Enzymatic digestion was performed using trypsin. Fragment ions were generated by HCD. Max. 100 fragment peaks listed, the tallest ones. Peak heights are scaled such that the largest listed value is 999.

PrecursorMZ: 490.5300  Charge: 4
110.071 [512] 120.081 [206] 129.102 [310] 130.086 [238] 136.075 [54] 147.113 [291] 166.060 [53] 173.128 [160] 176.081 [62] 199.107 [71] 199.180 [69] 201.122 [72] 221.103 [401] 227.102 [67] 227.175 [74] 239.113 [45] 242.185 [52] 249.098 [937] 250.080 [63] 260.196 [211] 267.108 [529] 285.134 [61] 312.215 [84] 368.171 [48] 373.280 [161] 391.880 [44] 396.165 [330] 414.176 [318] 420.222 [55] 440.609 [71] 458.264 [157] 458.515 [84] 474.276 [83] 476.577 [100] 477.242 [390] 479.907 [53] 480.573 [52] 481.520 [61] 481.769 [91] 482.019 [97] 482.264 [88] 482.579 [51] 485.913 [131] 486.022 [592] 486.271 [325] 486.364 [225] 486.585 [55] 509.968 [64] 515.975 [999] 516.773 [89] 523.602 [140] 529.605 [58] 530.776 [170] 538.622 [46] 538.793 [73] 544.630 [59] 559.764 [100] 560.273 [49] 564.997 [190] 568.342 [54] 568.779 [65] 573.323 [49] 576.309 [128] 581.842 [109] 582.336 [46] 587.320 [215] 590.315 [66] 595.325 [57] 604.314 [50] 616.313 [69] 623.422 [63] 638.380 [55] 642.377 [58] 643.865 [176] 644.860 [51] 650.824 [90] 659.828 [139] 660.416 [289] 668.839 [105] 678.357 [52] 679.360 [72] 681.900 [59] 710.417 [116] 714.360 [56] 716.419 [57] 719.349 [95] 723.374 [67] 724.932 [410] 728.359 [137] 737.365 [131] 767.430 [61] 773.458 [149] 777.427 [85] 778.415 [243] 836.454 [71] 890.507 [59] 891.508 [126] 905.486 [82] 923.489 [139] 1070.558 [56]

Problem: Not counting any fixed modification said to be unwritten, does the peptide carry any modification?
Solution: The answer is no.

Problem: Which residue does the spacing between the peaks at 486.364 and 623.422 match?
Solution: Spacing 137.058 -> histidine (H), residue mass 137.059.

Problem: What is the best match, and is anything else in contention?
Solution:
1. EHFPEGSRPVLSHLLLK	highly likely, 90%

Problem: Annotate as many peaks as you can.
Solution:
515.975,y14^3+
249.098,b2-H2O
486.022,p-H2O^4+
267.108,b2
110.071,H immonium
724.932,y13^2+
396.165,b3-H2O
486.271,p-NH3^4+
414.176,b3
129.102,y1-H2O
147.113,y1
660.416,y12^2+
130.086,y1-NH3
486.364,y4
260.196,y2
120.081,F immonium
564.997,y15^3+
373.280,y3
173.128,internal-LS-CO
458.264,y16^4+
773.458,y14^2+
659.828,b12-H2O^2+
728.359,b13-H2O^2+
737.365,b13^2+
668.839,b12^2+
312.215,y5^2+
458.515,y16^4+ 13C
227.175,internal-LL
201.122,internal-LS
440.609,y12^3+
199.107,internal-PE-CO
616.313,b11-H2O^2+
199.180,internal-LL-CO
227.102,internal-PE
568.779,b10^2+
623.422,y5
285.134,internal-HF
529.605,b14^3+
716.419,y13-NH3^2+
242.185,y2-H2O
239.113,a2